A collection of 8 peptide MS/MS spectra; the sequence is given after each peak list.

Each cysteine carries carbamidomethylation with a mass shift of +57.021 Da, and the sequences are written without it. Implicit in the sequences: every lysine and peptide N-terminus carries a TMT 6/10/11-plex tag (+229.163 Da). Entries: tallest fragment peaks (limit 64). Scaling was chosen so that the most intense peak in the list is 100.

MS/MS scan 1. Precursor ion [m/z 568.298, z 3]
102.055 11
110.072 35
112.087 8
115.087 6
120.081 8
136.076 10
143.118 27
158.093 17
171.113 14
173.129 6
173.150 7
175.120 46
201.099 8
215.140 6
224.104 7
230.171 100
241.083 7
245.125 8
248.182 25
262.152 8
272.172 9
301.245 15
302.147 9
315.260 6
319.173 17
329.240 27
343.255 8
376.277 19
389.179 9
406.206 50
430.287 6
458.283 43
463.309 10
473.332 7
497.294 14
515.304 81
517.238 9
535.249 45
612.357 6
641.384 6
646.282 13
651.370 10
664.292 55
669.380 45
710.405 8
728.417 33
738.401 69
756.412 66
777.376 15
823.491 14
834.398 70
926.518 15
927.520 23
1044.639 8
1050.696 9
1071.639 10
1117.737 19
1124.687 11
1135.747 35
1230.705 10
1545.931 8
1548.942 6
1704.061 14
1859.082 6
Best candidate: VEGPGSLGLEESGSR
How sure: 99%
Bonds covered: 14 of 14
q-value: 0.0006
Interpreted peaks: [(175.120, "y(1)"), (262.152, "y(2)"), (319.173, "y(3)"), (406.206, "y(4)"), (535.249, "y(5)"), (664.292, "y(6)"), (777.376, "y(7)"), (834.398, "y(8)"), (329.240, "b(1)"), (458.283, "b(2)"), (515.304, "b(3)"), (612.357, "b(4)"), (669.380, "b(5)"), (756.412, "b(6)"), (926.518, "b(8)"), (158.093, "y(1)-NH3"), (245.125, "y(2)-NH3"), (302.147, "y(3)-NH3"), (389.179, "y(4)-NH3"), (517.238, "y(5)-H2O"), (646.282, "y(6)-H2O"), (497.294, "b(3)-H2O"), (651.370, "b(5)-H2O"), (738.401, "b(6)-H2O"), (301.245, "a(1)"), (430.287, "a(2)"), (641.384, "a(5)"), (728.417, "a(6)"), (143.118, "LG-CO internal"), (171.113, "LG internal"), (102.055, "imm E"), (112.087, "imm R-NH3"), (230.171, "whole tag")]

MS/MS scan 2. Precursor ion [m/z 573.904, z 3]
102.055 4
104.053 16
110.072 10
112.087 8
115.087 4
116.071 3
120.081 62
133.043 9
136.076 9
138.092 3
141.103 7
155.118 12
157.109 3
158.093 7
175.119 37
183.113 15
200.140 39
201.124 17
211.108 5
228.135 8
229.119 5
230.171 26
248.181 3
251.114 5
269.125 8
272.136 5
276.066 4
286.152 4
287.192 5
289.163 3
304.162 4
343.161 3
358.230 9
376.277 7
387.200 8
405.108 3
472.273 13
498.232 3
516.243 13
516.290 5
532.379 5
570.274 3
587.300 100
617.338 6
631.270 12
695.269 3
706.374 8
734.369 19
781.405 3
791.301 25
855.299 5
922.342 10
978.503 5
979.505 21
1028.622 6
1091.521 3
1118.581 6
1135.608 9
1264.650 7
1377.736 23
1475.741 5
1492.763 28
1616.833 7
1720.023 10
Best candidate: GANDFMCDEM(+15.99)ER
How sure: 99%
Bonds covered: 9 of 11
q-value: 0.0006
Interpreted peaks: [(175.119, "y(1)"), (304.162, "y(2)"), (695.269, "y(5)"), (855.299, "y(6)"), (287.192, "b(1)"), (358.230, "b(2)"), (472.273, "b(3)"), (587.300, "b(4)"), (734.369, "b(5)"), (157.109, "y(1)-H2O"), (158.093, "y(1)-NH3"), (286.152, "y(2)-H2O"), (387.200, "y(3)-CH4SO"), (516.243, "y(4)-CH4SO"), (631.270, "y(5)-CH4SO"), (791.301, "y(6)-CH4SO"), (922.342, "y(7)-CH4SO"), (570.274, "b(4)-NH3"), (706.374, "a(5)"), (405.108, "CDE internal"), (102.055, "imm E"), (104.053, "imm M"), (112.087, "imm R-NH3"), (120.081, "imm F"), (133.043, "imm C(cam)"), (230.171, "whole tag")]

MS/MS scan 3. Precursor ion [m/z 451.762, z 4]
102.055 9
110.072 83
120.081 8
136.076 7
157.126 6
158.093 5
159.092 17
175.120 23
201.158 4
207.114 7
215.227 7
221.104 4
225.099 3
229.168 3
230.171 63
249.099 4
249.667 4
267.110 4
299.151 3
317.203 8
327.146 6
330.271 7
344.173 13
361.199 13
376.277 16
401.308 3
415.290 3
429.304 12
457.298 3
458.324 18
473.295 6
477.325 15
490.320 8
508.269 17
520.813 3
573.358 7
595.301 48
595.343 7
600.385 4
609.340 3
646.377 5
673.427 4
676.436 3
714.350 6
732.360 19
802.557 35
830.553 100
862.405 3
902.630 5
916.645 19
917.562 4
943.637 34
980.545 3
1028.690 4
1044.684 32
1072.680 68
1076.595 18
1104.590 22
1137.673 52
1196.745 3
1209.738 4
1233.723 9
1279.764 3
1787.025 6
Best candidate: SVGKIEHSFWR
How sure: 99%
Bonds covered: 9 of 10
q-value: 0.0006
Interpreted peaks: [(175.120, "y(1)"), (361.199, "y(2)"), (508.269, "y(3)"), (595.301, "y(4)"), (732.360, "y(5)"), (317.203, "b(1)"), (473.295, "b(3)"), (830.553, "b(4)"), (943.637, "b(5)"), (1072.680, "b(6)"), (1209.738, "b(7)"), (158.093, "y(1)-NH3"), (344.173, "y(2)-NH3"), (714.350, "y(5)-H2O"), (802.557, "a(4)"), (1044.684, "a(6)"), (225.099, "HS internal"), (249.099, "EH-H2O internal"), (267.110, "EH internal"), (415.290, "GK internal"), (102.055, "imm E"), (110.072, "imm H"), (120.081, "imm F"), (159.092, "imm W"), (230.171, "whole tag")]

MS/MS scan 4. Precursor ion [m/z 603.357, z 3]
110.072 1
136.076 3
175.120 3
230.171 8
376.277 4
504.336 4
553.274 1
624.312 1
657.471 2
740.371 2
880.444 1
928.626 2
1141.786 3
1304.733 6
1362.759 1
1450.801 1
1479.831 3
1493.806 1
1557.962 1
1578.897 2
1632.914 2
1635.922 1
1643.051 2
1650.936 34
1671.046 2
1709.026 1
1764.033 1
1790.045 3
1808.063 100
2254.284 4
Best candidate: VLKETCDQK
How sure: 90%
Bonds covered: 4 of 8
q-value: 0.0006
Interpreted peaks: [(376.277, "y(1)"), (504.336, "y(2)"), (880.444, "y(5)"), (1479.831, "y(8)"), (928.626, "b(4)"), (1304.733, "b(7)"), (1808.063, "p"), (230.171, "whole tag")]

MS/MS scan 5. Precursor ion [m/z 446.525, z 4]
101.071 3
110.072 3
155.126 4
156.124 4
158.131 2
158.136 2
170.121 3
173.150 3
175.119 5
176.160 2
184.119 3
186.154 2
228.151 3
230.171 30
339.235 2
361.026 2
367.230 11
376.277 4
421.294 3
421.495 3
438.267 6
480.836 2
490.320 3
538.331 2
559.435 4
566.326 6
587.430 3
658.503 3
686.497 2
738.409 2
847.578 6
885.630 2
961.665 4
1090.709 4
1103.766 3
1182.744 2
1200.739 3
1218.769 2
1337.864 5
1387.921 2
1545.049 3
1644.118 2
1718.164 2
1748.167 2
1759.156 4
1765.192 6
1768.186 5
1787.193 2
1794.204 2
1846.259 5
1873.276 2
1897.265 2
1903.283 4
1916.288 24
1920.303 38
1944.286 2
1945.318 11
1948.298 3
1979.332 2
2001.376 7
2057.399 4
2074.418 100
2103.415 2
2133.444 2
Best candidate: HAQQELKNK
How sure: 90%
Bonds covered: 7 of 8
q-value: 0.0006
Interpreted peaks: [(376.277, "y(1)"), (490.320, "y(2)"), (847.578, "y(3)"), (480.836, "y(4)++"), (367.230, "b(1)"), (184.119, "b(1)++"), (438.267, "b(2)"), (566.326, "b(3)"), (1200.739, "y(6)-NH3"), (339.235, "a(1)"), (538.331, "a(3)"), (101.071, "imm Q"), (110.072, "imm H"), (230.171, "whole tag")]

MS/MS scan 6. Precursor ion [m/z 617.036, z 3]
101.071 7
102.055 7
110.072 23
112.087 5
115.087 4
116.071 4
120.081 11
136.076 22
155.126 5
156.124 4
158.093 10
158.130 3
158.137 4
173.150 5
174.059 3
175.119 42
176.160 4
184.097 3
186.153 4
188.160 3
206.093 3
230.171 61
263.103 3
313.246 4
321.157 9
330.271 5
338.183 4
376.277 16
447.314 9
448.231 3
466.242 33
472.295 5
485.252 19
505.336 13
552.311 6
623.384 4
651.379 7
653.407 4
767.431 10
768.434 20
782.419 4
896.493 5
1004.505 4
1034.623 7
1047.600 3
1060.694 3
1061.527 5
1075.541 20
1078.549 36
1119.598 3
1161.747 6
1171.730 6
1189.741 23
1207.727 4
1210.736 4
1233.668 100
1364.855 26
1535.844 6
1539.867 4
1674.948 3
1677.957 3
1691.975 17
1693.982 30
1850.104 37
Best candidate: KKAYADFYR
How sure: 90%
Bonds covered: 3 of 8
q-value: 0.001
Interpreted peaks: [(175.119, "y(1)"), (338.183, "y(2)"), (485.252, "y(3)"), (1364.855, "b(6)"), (158.093, "y(1)-NH3"), (321.157, "y(2)-NH3"), (1161.747, "b(4)-NH3"), (112.087, "imm R-NH3"), (120.081, "imm F"), (136.076, "imm Y"), (230.171, "whole tag")]

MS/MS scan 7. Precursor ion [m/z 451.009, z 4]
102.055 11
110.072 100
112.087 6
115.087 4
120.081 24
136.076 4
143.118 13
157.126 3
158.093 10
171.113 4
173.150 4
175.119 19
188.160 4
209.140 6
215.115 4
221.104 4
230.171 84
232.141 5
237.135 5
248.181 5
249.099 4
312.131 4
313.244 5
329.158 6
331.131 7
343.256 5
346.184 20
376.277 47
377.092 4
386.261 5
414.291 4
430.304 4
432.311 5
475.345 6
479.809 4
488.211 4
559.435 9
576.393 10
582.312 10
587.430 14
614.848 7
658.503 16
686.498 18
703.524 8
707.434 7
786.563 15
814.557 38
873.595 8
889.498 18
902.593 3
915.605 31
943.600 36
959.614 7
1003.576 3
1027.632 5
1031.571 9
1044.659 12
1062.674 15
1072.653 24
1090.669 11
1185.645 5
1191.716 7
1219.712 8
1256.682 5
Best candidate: KVQEFEHVNGR
How sure: 99%
Bonds covered: 9 of 10
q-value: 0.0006
Interpreted peaks: [(175.119, "y(1)"), (232.141, "y(2)"), (346.184, "y(3)"), (582.312, "y(5)"), (587.430, "b(1)"), (686.498, "b(2)"), (814.557, "b(3)"), (943.600, "b(4)"), (1090.669, "b(5)"), (1219.712, "b(6)"), (158.093, "y(1)-NH3"), (215.115, "y(2)-NH3"), (329.158, "y(3)-NH3"), (1072.653, "b(5)-H2O"), (559.435, "a(1)"), (658.503, "a(2)"), (786.563, "a(3)"), (915.605, "a(4)"), (1062.674, "a(5)"), (1191.716, "a(6)"), (209.140, "HV-CO internal"), (237.135, "HV internal"), (102.055, "imm E"), (110.072, "imm H"), (112.087, "imm R-NH3"), (120.081, "imm F"), (230.171, "whole tag")]

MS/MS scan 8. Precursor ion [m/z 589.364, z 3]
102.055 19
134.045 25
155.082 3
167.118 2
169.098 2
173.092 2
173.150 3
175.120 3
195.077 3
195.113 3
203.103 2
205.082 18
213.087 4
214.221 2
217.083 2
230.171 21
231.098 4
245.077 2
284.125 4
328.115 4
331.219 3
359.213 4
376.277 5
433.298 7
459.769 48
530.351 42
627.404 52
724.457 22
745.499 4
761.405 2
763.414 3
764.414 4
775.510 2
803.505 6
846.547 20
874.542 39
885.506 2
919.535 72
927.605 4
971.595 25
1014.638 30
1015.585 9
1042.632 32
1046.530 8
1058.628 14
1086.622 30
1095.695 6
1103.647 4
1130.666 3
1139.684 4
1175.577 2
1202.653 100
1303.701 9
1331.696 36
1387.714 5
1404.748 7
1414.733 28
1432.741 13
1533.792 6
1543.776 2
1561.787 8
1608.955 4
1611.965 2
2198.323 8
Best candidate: TKGEPAPPPGK
How sure: 99%
Bonds covered: 9 of 10
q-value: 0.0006
Interpreted peaks: [(376.277, "y(1)"), (433.298, "y(2)"), (530.351, "y(3)"), (627.404, "y(4)"), (724.457, "y(5)"), (331.219, "b(1)"), (745.499, "b(3)"), (874.542, "b(4)"), (971.595, "b(5)"), (1042.632, "b(6)"), (1139.684, "b(7)"), (846.547, "a(4)"), (1014.638, "a(6)"), (284.125, "GEP internal"), (102.055, "imm E"), (230.171, "whole tag")]

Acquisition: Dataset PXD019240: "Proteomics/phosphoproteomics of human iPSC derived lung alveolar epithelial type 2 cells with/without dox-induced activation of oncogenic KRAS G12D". The material is from Homo sapiens. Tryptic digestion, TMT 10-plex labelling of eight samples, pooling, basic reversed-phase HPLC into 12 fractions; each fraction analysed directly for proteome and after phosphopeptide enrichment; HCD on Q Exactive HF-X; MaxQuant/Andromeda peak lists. Enzyme: trypsin. The measurements were made on Q Exactive HF-X. These are deconvoluted peaks, so an ion of higher charge, the precursor included, can appear at its 1+ m/z.